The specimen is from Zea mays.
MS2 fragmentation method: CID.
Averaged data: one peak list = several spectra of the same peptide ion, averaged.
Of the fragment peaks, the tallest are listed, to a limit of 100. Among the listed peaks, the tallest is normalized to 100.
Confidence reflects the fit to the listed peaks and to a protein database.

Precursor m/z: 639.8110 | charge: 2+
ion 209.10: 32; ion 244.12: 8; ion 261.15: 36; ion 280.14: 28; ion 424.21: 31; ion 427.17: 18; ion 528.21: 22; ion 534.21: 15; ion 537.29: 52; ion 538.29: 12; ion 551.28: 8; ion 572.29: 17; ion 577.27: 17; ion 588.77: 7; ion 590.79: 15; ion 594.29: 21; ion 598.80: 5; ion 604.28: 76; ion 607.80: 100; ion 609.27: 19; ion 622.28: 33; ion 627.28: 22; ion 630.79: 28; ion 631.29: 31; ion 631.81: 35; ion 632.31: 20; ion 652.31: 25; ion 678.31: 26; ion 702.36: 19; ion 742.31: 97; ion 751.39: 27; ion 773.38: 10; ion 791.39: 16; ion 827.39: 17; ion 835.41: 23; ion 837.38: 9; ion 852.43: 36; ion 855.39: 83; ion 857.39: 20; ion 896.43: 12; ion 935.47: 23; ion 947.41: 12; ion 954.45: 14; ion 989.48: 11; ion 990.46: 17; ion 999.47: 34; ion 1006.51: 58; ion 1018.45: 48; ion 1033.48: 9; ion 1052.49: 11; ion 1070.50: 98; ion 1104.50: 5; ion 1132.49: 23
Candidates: {"AHAM(+15.99)TVDLYNK": "firm, 99%"}
Elemental formula: C55H87N15O18S | Theoretical neutral mass: 1277.6074 Da | Order not shown by the fragments: none
Ions assigned:
- b2, 209.10
- y2-NH3, 244.12
- y2, 261.15
- b3, 280.14
- y3, 424.21
- b4, 427.17
- b5, 528.21
- y4, 537.29
- y10-CH4SO++, 572.29
- y10++, 604.28
- p-CH4SO++, 607.80
- b6-H2O, 609.27
- b6, 627.28
- p-H2O++, 630.79
- p-NH3++, 631.29
- y5, 652.31
- b7-CH4SO, 678.31
- b7, 742.31
- y6, 751.39
- b8-CH4SO, 791.39
- a8, 827.39
- y7-NH3, 835.41
- b8-H2O, 837.38
- y7, 852.43
- b8, 855.39
- y8-CH4SO, 935.47
- b9-CH4SO, 954.45
- a9, 990.46
- y8, 999.47
- y9-CH4SO, 1006.51
- b9, 1018.45
- y9-H2O, 1052.49
- y9, 1070.50
- a10, 1104.50
- b10, 1132.49